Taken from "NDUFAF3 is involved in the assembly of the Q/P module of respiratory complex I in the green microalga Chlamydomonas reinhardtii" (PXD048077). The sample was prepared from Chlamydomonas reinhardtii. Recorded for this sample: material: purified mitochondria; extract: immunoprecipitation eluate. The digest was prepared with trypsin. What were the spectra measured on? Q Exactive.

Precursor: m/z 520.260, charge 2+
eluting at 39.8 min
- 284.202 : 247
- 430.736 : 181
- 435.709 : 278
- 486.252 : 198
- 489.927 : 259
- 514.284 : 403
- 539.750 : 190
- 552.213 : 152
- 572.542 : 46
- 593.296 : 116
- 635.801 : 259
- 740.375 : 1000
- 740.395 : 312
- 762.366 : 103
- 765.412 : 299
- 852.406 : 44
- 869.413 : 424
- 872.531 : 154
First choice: GLEFSDLMK
Confidence: 99%
Alternative assignments: none found
Modified residues: none | Chemical formula: C46H74N10O15S | Monoisotopic mass: 1038.5056 Da | Share of listed intensity explained: 35% | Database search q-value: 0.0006 | Taxon: Chlamydomonas reinhardtii | Observed mass: 1038.505 Da | Order taken from the database: G1-L2, S5-L7, M8-K9
Assigned peaks:
- 284.202 : 247 = ?
- 430.736 : 181 = ?
- 435.709 : 278 = ?
- 486.252 : 198 = ?
- 489.927 : 259 = ?
- 514.284 : 403 = ?
- 539.750 : 190 = ?
- 552.213 : 152 = ?
- 572.542 : 46 = ?
- 593.296 : 116 = y5
- 635.801 : 259 = ?
- 740.375 : 1000 = y6
- 740.395 : 312 = ?
- 762.366 : 103 = b7
- 765.412 : 299 = ?
- 852.406 : 44 = ?
- 869.413 : 424 = y7
- 872.531 : 154 = ?